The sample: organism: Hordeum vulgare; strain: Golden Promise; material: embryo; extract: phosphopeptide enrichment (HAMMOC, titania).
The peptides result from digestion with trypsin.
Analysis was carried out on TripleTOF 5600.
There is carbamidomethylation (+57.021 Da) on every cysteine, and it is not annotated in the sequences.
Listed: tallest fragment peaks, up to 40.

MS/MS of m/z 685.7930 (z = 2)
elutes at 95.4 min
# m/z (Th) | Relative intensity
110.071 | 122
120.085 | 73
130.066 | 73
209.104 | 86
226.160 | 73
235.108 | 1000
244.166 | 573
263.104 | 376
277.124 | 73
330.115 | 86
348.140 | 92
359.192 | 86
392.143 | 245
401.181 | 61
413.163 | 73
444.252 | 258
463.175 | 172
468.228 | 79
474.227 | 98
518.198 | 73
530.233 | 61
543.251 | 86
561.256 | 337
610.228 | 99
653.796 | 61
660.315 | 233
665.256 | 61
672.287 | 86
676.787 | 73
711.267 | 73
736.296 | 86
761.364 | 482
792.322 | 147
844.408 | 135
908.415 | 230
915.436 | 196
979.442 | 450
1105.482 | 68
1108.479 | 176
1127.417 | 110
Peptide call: DFEAM(ox)TVSDDPK
Confidence in the match: 0.99
Formula: C57H87N13O24S
Theoretical neutral mass: 1369.5708 Da
Explained intensity: 75%
Bonds covered: 9 of 11
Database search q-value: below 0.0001
Neutral mass: 1369.571 Da
Identified fragments: 244.166 is y2, 359.192 is y3, 474.227 is y4, 561.256 is y5, 660.315 is y6, 761.364 is y7, 908.415 is y8, 979.442 is y9, 1108.479 is y10, 263.104 is b2, 392.143 is b3, 463.175 is b4, 610.228 is b5, 711.267 is b6, 1127.417 is b10, 543.251 is y5-H2O, 844.408 is y8-CH4SO, 792.322 is b7-H2O, 235.108 is a2, 653.796 is p-CH4SO++, 676.787 is p-H2O++